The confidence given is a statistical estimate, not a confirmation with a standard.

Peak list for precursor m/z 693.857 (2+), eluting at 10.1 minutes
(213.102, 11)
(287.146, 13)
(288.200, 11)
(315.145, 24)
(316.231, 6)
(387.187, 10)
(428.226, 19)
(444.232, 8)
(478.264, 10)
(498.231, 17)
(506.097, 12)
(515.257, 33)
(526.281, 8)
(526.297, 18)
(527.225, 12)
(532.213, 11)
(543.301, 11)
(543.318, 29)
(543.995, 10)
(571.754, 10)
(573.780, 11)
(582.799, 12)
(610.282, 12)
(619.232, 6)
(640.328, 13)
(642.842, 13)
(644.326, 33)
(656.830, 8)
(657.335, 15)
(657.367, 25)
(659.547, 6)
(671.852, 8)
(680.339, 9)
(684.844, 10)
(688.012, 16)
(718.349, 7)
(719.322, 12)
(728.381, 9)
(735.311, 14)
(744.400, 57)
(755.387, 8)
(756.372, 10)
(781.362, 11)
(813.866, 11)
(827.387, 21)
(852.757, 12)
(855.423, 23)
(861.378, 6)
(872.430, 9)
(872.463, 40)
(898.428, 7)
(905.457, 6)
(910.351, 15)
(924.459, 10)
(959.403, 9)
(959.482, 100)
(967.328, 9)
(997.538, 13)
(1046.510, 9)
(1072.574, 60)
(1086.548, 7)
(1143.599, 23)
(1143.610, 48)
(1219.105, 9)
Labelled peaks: 287.146 (a2); 288.200 (y2); 315.145 (b2); 428.226 (b3); 515.257 (b4); 526.297 (y5-NH3); 543.318 (y5); 657.367 (y6); 684.844 (parent-H2O 2+); 744.400 (y7); 855.423 (y8-NH3); 872.463 (y8); 959.482 (y9); 1072.574 (y10); 1143.610 (y11)
Shortlist:
* (+57.02)-WALSQSNPSALR	good
PTMs: carbamidomethylation on the N-terminus; Calculated mass: 1385.7052 Da; Matched intensity: 48%; Source protein: Transitional endoplasmic reticulum ATPase (Vcp, Q01853); Protein positions: 454-465; Observed mass: 1385.699 Da; Residues whose order the peaks leave open: P8-A10, L11-R12

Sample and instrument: In terms of species, the sample is from Mus musculus. Experimental condition: method: nanoLC-MS/MS, timsTOF Pro. Digested with trypsin.